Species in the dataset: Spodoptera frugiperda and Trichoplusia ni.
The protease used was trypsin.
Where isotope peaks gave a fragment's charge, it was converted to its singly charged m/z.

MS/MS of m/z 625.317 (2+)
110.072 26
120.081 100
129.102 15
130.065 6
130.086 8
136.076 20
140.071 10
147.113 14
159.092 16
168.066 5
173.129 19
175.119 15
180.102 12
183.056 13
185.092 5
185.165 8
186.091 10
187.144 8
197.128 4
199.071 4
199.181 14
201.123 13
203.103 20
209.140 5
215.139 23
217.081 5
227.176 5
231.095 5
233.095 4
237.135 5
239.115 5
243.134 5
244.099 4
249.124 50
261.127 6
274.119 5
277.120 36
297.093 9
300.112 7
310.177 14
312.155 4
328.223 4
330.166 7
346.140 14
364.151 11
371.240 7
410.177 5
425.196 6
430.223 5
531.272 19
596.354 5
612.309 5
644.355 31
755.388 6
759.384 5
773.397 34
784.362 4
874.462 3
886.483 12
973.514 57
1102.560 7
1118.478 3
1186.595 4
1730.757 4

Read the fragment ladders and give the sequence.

In neutral form, the 2+ precursor at m/z 625.317 has a mass of 1248.619 Da.

y ladder from the C-terminus, baseline water + proton = 19.018:
y2 215.139: +196.121 = a gap that may be P + V (this step gives no order)
y3 371.240: +156.101 = R
y4 531.272: +160.032 = C(+57.02)
y5 644.355: +113.083 = L/I
y6 773.397: +129.042 = E
y7 886.483: +113.086 = L/I
y8 973.514: +87.031 = S
y9 1102.560: +129.046 = E
Step from the final y ion to the whole peptide (MH+): 147.07 = F

The b ladder begins at 1.007 (a proton) and is read from the N-terminus:
b2 277.120: +276.113 = a gap that may be E + F (this step gives no order)
b3 364.151: +87.031 = S

That gives FESLELC[Carbamidomethyl]R[196.121 Da]; these steps do not settle the rest. Leu and Ile weigh the same, so both are written L.

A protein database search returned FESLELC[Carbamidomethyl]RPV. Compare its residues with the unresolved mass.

PV weighs 196.121, for the gap of 196.121.
Calculated mass 1248.617 Da; observed 1248.619 Da.

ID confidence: very strong, 99%
What each peak is:
ion	m/z
immonium F	120.081
internal SL-CO	173.129
y2-H2O	197.128
internal ES-H2O	199.071
internal SL	201.123
y2	215.139
internal ES	217.081
internal LE	243.134
a2	249.124
b2	277.120
internal ESL-H2O	312.155
internal ESL	330.166
b3-H2O	346.140
b3	364.151
y3	371.240
internal LC[Carbamidomethyl]R	430.223
y4	531.272
y5	644.355
y6-H2O	755.388
y6	773.397
y7	886.483
y8	973.514
y9	1102.560